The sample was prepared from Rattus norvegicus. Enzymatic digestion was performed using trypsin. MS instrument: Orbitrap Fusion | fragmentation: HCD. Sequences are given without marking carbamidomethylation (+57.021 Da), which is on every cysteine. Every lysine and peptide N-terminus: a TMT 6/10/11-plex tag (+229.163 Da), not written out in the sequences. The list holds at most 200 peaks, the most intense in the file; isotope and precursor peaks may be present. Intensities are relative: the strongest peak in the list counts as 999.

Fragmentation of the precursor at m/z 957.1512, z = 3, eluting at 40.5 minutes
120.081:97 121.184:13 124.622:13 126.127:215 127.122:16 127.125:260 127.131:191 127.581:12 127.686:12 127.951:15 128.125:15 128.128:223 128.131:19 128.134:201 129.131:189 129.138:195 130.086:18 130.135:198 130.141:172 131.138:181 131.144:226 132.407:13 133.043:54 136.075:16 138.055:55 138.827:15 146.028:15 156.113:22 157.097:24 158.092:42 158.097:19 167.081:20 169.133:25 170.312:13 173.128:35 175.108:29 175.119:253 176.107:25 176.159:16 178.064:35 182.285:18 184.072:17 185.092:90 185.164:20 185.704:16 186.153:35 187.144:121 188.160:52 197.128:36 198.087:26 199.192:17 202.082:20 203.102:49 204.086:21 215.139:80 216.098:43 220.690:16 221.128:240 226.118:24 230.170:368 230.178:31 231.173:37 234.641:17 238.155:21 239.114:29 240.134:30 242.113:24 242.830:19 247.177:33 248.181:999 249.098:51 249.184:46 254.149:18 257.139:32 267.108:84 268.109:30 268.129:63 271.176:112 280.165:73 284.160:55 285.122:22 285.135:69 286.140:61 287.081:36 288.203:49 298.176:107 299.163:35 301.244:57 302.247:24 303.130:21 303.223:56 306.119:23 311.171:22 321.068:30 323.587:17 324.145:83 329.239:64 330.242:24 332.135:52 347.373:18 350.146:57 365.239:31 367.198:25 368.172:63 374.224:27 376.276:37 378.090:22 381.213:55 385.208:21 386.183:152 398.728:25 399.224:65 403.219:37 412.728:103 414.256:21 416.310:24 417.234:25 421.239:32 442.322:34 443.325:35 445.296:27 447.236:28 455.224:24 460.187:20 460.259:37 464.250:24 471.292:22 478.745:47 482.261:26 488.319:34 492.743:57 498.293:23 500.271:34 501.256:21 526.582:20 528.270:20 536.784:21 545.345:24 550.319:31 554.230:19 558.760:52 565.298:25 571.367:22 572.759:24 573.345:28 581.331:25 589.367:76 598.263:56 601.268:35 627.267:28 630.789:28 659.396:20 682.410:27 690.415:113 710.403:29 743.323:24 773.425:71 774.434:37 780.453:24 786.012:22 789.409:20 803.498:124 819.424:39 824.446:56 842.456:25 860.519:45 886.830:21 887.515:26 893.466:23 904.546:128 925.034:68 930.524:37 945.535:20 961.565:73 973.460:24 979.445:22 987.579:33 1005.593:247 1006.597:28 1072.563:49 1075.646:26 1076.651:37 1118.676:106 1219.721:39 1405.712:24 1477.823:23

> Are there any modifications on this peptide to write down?
Modifications to report: none.

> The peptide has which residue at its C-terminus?
Arginine (R).

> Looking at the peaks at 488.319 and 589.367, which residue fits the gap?
Spacing 101.048 -> threonine (T), residue mass 101.048.

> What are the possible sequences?
TFHETLNCCGSNTLTTLTTTVLR (99%)

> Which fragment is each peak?
120.081 is immonium F | 126.127 is reporter ion | 127.122 is reporter ion | 127.125 is reporter ion | 127.131 is reporter ion | 128.125 is reporter ion | 128.128 is reporter ion | 128.131 is reporter ion | 128.134 is reporter ion | 129.131 is reporter ion | 129.138 is reporter ion | 130.135 is reporter ion | 130.141 is reporter ion | 131.138 is reporter ion | 131.144 is reporter ion | 133.043 is immonium C(cam) | 158.092 is y1-NH3 | 175.119 is y1 | 230.170 is cleaved tag | 231.173 is cleaved tag isotope | 271.176 is y2-NH3 | 285.122 is int(SNT-H2O) | 288.203 is y2 | 303.130 is int(SNT) | 303.223 is a1 | 378.090 is int(CCG) | 403.219 is int(TTTV) | 417.234 is int(TLTT) | 471.292 is y4-NH3 | 488.319 is y4 | 528.270 is b7-NH3++ | 536.784 is b7++ | 589.367 is y5 | 690.415 is y6 | 803.498 is y7 | 819.424 is y15++ | 887.515 is y8-NH3 | 904.546 is y8 | 987.579 is y9-H2O | 1005.593 is y9 | 1006.597 is y9 isotope | 1072.563 is b7 | 1118.676 is y10 | 1219.721 is y11 | 1477.823 is y14

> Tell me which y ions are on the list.
y1, y2, y4, y5, y6, y7, y8, y9, y10, y11, y14 and y15.

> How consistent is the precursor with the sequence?
Against the calculated m/z of 957.1510, the error is +0.2 ppm.

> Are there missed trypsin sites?
The peptide contains none.

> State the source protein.
26 kDa cell surface protein TAPA-1 (rCG_47614, A6HYA2), residues 78 to 100 (shared; other genes: 1).